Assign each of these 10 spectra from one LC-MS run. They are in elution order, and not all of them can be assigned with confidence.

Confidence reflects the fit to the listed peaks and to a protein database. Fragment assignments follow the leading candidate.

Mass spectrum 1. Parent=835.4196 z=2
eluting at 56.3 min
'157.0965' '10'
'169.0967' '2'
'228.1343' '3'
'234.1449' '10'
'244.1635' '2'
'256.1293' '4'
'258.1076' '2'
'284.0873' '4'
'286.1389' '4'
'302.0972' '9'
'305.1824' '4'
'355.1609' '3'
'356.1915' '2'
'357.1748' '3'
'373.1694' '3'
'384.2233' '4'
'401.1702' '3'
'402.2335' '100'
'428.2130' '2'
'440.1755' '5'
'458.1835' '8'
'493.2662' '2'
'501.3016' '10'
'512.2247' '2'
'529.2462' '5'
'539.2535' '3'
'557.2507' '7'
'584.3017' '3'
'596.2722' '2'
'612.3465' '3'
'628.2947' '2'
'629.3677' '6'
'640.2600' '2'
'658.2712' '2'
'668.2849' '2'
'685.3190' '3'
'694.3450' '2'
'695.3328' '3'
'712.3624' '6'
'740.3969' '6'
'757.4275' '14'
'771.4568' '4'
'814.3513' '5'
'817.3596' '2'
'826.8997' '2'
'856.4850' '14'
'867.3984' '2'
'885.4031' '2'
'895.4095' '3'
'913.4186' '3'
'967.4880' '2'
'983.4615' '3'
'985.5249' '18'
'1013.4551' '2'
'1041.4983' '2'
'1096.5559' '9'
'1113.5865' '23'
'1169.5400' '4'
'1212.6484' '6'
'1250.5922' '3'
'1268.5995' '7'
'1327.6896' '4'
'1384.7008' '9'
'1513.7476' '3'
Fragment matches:
157.0965,b2
169.0967,int PA
228.1343,int VQ
234.1449,y2
256.1293,int PAS
258.1076,int QE
284.0873,int EGD-H2O
286.1389,b3
302.0972,int EGD
305.1824,y3
356.1915,int VQQ
357.1748,int VQE
384.2233,y4-H2O
402.2335,y4
440.1755,b5-H2O
458.1835,b5
493.2662,y9++
501.3016,y5
539.2535,b6-H2O
557.2507,b6
612.3465,y6-NH3
629.3677,y6
668.2849,b7-NH3
685.3190,b7
740.3969,y7-NH3
757.4275,y7
814.3513,b8
826.8997,prec-NH3++
856.4850,y8
895.4095,b9-H2O
913.4186,b9
985.5249,y9
1041.4983,b10
1096.5559,y10-NH3
1113.5865,y10
1169.5400,b11
1212.6484,y11
1250.5922,b12-H2O
1268.5995,b12
1327.6896,y12
1384.7008,y13
1513.7476,y14
Proposed peptides: {"GVEGDVQEVQQVPASK": "99%"}
PTMs: none; Calculated monoisotopic mass: 1668.8319 Da; Mass error: -4.3 ppm; Bonds covered: 13 of 15; Peptide ends: one end was not made by the enzyme

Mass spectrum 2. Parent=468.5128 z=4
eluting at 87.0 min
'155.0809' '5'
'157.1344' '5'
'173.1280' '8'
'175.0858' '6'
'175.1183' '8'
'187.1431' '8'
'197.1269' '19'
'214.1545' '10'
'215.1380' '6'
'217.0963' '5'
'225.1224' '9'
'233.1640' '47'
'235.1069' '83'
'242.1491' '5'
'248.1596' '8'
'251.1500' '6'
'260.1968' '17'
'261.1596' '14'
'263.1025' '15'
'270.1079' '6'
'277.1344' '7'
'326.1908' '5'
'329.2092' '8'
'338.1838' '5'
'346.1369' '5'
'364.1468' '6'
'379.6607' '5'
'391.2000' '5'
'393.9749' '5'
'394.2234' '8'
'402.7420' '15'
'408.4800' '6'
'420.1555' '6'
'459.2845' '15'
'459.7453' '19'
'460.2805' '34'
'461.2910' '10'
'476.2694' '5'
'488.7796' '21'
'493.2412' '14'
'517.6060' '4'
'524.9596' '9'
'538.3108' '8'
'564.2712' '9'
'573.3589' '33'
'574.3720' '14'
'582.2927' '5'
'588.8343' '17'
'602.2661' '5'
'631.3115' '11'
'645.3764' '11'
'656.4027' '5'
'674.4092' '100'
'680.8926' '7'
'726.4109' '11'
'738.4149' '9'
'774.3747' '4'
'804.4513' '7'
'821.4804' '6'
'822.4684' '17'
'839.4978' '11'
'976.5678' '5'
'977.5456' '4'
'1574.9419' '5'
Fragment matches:
214.1545,a2
225.1224,b2-NH3
242.1491,b2
248.1596,y2
270.1079,int GPD
326.1908,y8+++
338.1838,int TVH
393.9749,y14++++
394.2234,y14++++ isotope
476.2694,y4
488.7796,y8++
493.2412,b5-H2O
524.9596,y14+++
538.3108,y9++
564.2712,b6-H2O
582.2927,b6
588.8343,y10++
645.3764,y11++
680.8926,y12++
726.4109,y6
738.4149,y13++
821.4804,y7-H2O
822.4684,y7-NH3
839.4978,y7
976.5678,y8
Proposed peptides: {"QLGPDALTVHLIHEVTK": "99%"}
PTMs: none; Calculated monoisotopic mass: 1870.0312 Da; Mass error: -4.9 ppm; Bonds covered: 12 of 16; Peptide ends: one end was not made by the enzyme

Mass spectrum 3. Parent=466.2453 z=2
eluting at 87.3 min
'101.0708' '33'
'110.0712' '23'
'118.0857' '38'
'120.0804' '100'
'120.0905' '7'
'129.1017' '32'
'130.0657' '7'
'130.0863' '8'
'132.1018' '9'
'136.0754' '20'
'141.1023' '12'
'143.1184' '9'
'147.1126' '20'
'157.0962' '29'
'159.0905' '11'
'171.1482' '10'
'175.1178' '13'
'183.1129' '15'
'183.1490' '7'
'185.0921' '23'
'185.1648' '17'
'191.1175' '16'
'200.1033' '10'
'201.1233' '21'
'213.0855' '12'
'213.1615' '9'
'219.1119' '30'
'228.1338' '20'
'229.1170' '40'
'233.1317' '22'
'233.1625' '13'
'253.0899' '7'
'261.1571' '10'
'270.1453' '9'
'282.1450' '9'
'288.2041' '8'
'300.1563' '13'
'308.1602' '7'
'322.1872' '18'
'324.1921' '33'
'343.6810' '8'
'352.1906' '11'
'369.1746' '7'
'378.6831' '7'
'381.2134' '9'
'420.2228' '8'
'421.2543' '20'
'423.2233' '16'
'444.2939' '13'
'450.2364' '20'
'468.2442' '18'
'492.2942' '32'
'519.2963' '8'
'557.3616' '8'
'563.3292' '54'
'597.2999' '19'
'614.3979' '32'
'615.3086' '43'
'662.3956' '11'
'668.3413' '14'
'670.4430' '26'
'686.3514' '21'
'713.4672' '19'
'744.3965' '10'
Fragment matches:
101.0708,imm Q
118.0857,y1
120.0804,imm F
157.0962,a2
185.0921,b2
228.1338,y2-H2O
229.1170,y2-NH3
282.1450,b3
300.1563,y3-NH3
369.1746,b4
381.2134,int PPSV
450.2364,b5-H2O
468.2442,b5
563.3292,y5
597.2999,b6-H2O
615.3086,b6
668.3413,b7-H2O
686.3514,b7
Proposed peptides: {"SPPSVFAQV": "99%"}
PTMs: none; Calculated monoisotopic mass: 930.4811 Da; Mass error: -5.4 ppm; Bonds covered: 7 of 8; Peptide ends: one end was not made by the enzyme

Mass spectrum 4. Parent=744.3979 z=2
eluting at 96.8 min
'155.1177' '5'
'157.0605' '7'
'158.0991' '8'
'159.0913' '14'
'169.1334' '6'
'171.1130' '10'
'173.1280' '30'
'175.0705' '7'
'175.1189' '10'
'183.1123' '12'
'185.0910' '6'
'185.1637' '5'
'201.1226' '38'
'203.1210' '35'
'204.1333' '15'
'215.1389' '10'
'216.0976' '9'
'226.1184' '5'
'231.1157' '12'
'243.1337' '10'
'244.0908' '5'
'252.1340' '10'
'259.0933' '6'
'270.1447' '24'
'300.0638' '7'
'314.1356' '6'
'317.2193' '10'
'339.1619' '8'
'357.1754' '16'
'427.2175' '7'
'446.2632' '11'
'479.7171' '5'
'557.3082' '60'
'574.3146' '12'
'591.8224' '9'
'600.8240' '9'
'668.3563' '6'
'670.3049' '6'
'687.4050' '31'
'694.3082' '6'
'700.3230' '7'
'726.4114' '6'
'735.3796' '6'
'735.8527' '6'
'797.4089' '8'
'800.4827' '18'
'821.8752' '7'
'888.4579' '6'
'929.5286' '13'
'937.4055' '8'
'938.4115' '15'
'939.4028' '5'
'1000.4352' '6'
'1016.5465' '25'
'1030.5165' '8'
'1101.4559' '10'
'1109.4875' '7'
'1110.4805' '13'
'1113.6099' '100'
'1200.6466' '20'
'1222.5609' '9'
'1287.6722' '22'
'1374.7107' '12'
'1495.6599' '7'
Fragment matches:
157.0605,int SS-H2O
171.1130,int LG
173.1280,a2
175.0705,int SS
183.1123,b2-H2O
185.0910,int SP
201.1226,b2
204.1333,y2
215.1389,int EI-CO
243.1337,int EI
270.1447,b3-H2O
314.1356,int PSE
317.2193,y3
357.1754,b4-H2O
427.2175,int PSEI
446.2632,y4
557.3082,y10++
574.3146,y5
591.8224,y11-H2O++
600.8240,y11++
668.3563,int PSEILQ
670.3049,b7-H2O
687.4050,y6
800.4827,y7
929.5286,y8
1016.5465,y9
1113.6099,y10
1200.6466,y11
1287.6722,y12
1374.7107,y13
Proposed peptides: {"LSSSPSEILQELGK": "99%"}
PTMs: none; Calculated monoisotopic mass: 1486.7879 Da; Mass error: -4.5 ppm; Bonds covered: 12 of 13; Peptide ends: one end was not made by the enzyme

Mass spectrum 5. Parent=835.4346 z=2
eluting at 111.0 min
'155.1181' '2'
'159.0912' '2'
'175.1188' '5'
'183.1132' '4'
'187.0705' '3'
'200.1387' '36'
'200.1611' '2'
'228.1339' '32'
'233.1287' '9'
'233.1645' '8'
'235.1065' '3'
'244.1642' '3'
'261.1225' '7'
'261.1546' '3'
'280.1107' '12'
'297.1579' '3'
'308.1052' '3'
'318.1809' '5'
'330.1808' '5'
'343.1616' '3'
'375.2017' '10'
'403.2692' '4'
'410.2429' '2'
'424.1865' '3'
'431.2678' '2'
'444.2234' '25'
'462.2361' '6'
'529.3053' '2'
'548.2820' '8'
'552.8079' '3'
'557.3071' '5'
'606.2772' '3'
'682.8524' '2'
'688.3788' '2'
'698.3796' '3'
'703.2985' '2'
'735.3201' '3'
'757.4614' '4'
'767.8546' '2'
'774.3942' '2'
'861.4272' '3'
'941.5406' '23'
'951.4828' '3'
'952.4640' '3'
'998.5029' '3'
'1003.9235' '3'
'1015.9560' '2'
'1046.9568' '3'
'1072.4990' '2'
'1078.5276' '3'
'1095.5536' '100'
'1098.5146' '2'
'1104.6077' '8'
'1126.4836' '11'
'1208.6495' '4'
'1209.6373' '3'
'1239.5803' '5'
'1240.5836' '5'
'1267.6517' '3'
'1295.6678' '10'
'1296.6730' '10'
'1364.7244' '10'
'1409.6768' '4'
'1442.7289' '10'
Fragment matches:
175.1188,y1
200.1387,a2
228.1339,b2
233.1287,int PY-CO
235.1065,int FS
261.1225,int PY
375.2017,b3
444.2234,b4-H2O
462.2361,b4
548.2820,y9++
557.3071,b5-H2O
688.3788,y6
998.5029,y8
1078.5276,y9-NH3
1095.5536,y9
1208.6495,y10
1295.6678,y11
1296.6730,y11 isotope
1442.7289,y12
Proposed peptides: {"NIFSIPYFQQTGVR": "99%"}
PTMs: none; Calculated monoisotopic mass: 1668.8624 Da; Mass error: -4.6 ppm; Bonds covered: 7 of 13; Peptide ends: one end was not made by the enzyme

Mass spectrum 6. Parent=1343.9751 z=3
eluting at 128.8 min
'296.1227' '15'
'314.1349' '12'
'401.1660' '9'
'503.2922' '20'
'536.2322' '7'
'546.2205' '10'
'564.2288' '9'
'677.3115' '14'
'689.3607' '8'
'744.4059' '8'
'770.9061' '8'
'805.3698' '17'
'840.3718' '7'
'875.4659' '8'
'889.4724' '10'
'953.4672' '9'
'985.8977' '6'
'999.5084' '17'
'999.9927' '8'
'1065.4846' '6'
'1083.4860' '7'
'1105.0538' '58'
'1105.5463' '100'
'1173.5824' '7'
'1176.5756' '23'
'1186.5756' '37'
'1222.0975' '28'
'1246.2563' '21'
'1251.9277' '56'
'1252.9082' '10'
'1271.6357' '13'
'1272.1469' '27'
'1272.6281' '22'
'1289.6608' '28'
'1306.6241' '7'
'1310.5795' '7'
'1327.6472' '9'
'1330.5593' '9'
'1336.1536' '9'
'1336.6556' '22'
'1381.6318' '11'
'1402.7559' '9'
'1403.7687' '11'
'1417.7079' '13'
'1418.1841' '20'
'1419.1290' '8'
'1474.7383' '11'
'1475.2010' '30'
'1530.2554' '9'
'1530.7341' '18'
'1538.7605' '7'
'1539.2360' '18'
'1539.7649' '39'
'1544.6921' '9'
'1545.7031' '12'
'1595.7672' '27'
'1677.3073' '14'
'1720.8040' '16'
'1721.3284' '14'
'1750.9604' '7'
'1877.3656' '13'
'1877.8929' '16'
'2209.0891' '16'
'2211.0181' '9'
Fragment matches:
296.1227,int PSE-H2O
314.1349,int PSE
401.1660,int PSES
503.2922,y4
564.2288,int PSESY
677.3115,b6
689.3607,y6
840.3718,b7
875.4659,y16++
889.4724,y8
953.4672,b8
1105.0538,y20++
1105.5463,y20++ isotope
1176.5756,y11
1186.5756,y21++
1222.0975,y22++
1251.9277,y33+++
1271.6357,y23++
1272.1469,y23++ isotope
1272.6281,y12-NH3
1289.6608,y12
1327.6472,y24-NH3++
1336.1536,y24++
1336.6556,y24++ isotope
1402.7559,y13
1403.7687,y13 isotope
1417.7079,y25++
1419.1290,b24-NH3++
1475.2010,y26++
1530.7341,y27-NH3++
1539.2360,y27++
1595.7672,y28++
1677.3073,y29++
1720.8040,y30++
1877.3656,y33++
1877.8929,b33++
2209.0891,y20
Proposed peptides: {"LYPSESYLQN(+0.98)YEVAYPDC(+57.02)SPIHLISEASLADLNTR": "90%"}
PTMs: deamidation on N10 and carbamidomethylation on C18; Calculated monoisotopic mass: 4028.8990 Da; Mass error: +1.1 ppm; Bonds covered: 20 of 34

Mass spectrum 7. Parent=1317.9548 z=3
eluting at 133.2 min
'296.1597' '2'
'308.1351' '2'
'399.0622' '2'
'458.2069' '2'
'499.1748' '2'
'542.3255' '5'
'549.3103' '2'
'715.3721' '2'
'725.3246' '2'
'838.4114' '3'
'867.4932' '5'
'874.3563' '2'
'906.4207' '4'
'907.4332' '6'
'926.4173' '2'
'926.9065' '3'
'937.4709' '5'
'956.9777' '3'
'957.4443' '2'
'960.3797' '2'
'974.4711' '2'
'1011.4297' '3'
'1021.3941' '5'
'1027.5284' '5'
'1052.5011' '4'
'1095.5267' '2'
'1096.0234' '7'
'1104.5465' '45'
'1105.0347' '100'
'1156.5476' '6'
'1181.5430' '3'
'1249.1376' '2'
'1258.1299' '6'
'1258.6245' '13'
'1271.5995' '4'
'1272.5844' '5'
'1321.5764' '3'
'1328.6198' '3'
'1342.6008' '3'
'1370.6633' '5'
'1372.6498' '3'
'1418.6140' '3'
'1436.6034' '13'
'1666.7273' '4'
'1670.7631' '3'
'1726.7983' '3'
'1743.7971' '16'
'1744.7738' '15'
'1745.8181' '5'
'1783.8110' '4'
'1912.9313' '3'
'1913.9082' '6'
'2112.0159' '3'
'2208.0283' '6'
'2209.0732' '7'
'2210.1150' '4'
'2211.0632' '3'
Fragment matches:
296.1597,int PPT
542.3255,y5
715.3721,b8-H2O
867.4932,y8
957.4443,y17++
1027.5284,y9
1096.0234,y20-H2O++
1105.0347,y20++
1156.5476,y10
1258.6245,y23++
1271.5995,y11
1321.5764,b13
1370.6633,y12
1418.6140,b14-H2O
1436.6034,b14
1726.7983,b17-NH3
1743.7971,b17
1913.9082,y17
2112.0159,y19
2209.0732,y20
Proposed peptides: {"AGSSIFGLSQDEEDPPLPPTPMN(+0.98)SLVDEC(+57.02)PLDQGLPK": "90%"}
PTMs: deamidation on N23 and carbamidomethylation on C29; Calculated monoisotopic mass: 3950.8442 Da; Mass error: -0.4 ppm; Bonds covered: 11 of 36

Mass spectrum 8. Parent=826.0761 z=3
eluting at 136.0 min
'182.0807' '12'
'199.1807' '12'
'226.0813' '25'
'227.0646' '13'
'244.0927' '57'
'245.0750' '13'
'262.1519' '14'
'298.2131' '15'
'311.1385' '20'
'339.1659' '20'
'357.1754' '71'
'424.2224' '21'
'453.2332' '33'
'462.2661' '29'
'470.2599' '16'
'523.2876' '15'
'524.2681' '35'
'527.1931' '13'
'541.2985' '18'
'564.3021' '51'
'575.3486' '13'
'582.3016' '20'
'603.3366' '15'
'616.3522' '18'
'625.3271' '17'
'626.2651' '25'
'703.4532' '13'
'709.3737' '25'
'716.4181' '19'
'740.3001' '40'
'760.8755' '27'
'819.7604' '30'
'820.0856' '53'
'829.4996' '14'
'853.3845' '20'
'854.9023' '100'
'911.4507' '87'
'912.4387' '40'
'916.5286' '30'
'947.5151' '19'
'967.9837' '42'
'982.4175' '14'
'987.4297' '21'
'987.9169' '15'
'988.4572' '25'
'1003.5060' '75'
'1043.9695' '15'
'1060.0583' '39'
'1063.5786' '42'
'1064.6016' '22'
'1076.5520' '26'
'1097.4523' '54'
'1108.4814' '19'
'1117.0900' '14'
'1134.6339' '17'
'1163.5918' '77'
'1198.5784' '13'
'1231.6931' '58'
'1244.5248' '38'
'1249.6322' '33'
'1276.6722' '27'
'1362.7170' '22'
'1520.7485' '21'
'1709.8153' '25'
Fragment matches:
527.1931,b4
603.3366,y5
616.3522,y11++
626.2651,b5
716.4181,y6
740.3001,b6
829.4996,y7
853.3845,b7
916.5286,y8
982.4175,b8
1097.4523,b9
1134.6339,y10
1231.6931,y11
1244.5248,b10
Proposed peptides: {"HMEEVNLEDFPAFSIIVDELK via the M+1 peak": "99%"}
PTMs: none; Calculated monoisotopic mass: 2474.2039 Da; Bonds covered: 12 of 20

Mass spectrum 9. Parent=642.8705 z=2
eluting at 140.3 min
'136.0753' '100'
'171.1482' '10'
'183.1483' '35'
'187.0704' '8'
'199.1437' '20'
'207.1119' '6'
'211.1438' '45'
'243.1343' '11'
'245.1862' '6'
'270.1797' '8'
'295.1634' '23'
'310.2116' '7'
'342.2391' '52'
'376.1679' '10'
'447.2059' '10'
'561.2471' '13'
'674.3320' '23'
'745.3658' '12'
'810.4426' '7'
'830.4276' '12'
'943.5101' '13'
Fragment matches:
171.1482,a2
199.1437,b2
245.1862,y2
270.1797,b3
342.2391,y3
376.1679,int PFM
447.2059,int APFM
561.2471,int PFMAN
674.3320,int PFMANI
830.4276,b8
943.5101,b9
Proposed peptides: {"VVAPFMANIPLL": "90%"}
PTMs: none; Calculated monoisotopic mass: 1283.7312 Da; Mass error: -3.7 ppm; Bonds covered: 5 of 11; Peptide ends: one end was not made by the enzyme

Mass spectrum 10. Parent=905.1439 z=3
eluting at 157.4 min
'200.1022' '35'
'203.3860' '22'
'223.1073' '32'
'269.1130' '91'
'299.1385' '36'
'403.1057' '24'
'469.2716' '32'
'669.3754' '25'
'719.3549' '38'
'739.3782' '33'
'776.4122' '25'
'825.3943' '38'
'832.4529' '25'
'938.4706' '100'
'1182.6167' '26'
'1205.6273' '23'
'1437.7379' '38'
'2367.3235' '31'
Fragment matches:
200.1022,b2
269.1130,y2
825.3943,b8
832.4529,y8-H2O
938.4706,b9
1437.7379,b14
Proposed peptides: {"AQPSNPVMLPTMIGLLAEAGVQLLSY": "60%", "other": "40%"}

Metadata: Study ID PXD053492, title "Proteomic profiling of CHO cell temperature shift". The biological material was derived from Cricetulus griseus. Sample details: strain: CHO-K1 (monoclonal antibody producing); material: cells; medium: SFM-II; treatment: temperature shift to 31 °C. Protease used: trypsin. MS instrument: Orbitrap Eclipse | fragmentation: HCD.